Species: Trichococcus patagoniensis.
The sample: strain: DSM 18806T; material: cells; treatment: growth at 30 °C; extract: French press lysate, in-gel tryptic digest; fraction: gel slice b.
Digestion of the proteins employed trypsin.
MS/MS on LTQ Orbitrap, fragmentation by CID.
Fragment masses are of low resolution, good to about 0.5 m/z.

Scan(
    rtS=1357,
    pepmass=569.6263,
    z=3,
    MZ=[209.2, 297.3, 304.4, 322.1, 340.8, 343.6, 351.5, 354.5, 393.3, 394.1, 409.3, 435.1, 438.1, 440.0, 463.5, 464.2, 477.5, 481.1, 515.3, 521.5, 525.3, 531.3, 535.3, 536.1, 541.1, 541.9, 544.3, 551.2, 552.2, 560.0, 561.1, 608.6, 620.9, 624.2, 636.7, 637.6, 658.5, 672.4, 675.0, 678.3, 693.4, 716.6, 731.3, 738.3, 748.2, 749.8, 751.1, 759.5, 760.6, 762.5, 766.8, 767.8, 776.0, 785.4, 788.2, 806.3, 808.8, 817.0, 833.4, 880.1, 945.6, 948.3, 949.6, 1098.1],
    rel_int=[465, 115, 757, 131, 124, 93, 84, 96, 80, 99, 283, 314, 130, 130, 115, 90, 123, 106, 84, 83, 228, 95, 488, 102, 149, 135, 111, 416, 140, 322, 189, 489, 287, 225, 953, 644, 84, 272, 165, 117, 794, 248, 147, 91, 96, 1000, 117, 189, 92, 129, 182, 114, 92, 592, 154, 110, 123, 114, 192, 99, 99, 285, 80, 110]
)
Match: HALIGPGIDASHAYER (confidence 0.99)
Explained intensity: 53%; Bonds covered: 13 of 15; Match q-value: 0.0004; Stretches of unproven order: S11-A13
Interpreted peaks: {"b2": 209.2, "y2": 304.4, "b3": 322.1, "b4": 435.1, "b9^2+": 438.1, "b10-18^2+ or a5": 464.2, "y9^2+": 531.3, "y10^2+": 560.0, "y11^2+": 608.6, "b13^2+": 620.9, "y12^2+": 636.7, "y13^2+": 693.4, "y14^2+": 749.8, "b8": 759.5, "b8 M+1": 760.6, "y6": 762.5, "b15^2+": 766.8, "y15^2+": 785.4, "y7": 833.4, "b10": 945.6, "y8": 948.3}